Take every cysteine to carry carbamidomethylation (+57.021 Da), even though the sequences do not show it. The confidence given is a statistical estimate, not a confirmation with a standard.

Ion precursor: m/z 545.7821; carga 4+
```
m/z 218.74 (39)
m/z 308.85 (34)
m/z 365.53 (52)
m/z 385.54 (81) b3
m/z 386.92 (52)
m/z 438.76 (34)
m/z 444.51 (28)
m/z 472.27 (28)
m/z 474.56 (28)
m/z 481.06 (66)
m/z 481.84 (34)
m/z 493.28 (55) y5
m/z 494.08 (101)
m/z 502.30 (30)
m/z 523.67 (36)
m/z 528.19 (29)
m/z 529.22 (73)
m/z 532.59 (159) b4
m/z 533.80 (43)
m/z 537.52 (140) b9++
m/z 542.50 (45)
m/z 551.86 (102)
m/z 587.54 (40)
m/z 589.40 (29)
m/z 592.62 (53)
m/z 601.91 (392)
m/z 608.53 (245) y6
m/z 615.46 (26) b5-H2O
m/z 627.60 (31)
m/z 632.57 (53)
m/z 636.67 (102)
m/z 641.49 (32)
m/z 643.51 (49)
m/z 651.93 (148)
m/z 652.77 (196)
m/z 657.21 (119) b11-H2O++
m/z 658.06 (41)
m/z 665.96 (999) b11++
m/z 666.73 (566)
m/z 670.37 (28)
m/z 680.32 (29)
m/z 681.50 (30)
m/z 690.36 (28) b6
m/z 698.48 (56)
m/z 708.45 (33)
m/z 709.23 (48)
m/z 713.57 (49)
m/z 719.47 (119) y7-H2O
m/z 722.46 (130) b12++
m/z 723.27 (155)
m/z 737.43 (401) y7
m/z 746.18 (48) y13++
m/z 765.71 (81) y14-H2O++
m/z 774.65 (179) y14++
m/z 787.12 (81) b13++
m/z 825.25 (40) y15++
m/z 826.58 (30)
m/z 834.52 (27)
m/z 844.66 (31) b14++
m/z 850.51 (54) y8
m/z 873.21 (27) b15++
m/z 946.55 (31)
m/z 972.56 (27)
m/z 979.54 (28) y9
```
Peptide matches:
  RIDFTGNRIQEIEDGAFAK, 0.99
Monoisotopic mass: 2179.1022 Da
Precursor mass error: -1.3 ppm
Protein: Mimecan (OGN, A0A6J0UNM0)
Residues: 155-173
Protein's organism: Pogona vitticeps
Measured neutral mass: 2179.099 Da

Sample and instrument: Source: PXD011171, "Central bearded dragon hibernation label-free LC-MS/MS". The biological source of the sample is Pogona vitticeps. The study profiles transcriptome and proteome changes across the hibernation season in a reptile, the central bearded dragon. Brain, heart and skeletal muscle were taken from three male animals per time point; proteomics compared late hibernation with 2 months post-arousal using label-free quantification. For digestion, trypsin was used. Spectrometer: Orbitrap Fusion Lumos. Fragment m/z values are accurate only to about 0.5.